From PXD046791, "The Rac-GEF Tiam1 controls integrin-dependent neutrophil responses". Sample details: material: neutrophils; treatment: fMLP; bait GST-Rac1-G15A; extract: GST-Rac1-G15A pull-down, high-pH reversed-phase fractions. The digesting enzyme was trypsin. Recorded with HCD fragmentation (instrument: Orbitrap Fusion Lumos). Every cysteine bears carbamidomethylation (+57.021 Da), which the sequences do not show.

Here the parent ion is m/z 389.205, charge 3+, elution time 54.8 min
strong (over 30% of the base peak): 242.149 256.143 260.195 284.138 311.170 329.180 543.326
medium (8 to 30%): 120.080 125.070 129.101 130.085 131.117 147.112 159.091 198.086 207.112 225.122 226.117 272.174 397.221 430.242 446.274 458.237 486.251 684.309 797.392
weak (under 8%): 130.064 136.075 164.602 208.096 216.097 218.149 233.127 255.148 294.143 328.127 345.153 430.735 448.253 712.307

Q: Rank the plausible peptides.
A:
1) IQSFM(ox)PWIK - 99%

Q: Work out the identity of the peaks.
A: 147.11 is y1, 260.20 is y2, 446.27 is y3, 543.33 is y4, 242.15 is b2, 329.18 is b3, 129.10 is y1-H2O, 130.09 is y1-NH3, 225.12 is b2-NH3, 311.17 is b3-H2O, 458.24 is b4-H2O, 198.09 is QS-H2O internal, 216.10 is QS internal, 256.14 is PW-CO internal, 284.14 is PW internal, 397.22 is PWI internal, 120.08 is Imm-F, 159.09 is Imm-W

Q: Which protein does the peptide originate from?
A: Cathepsin G (Ctsg, P28293), residues 231 to 239.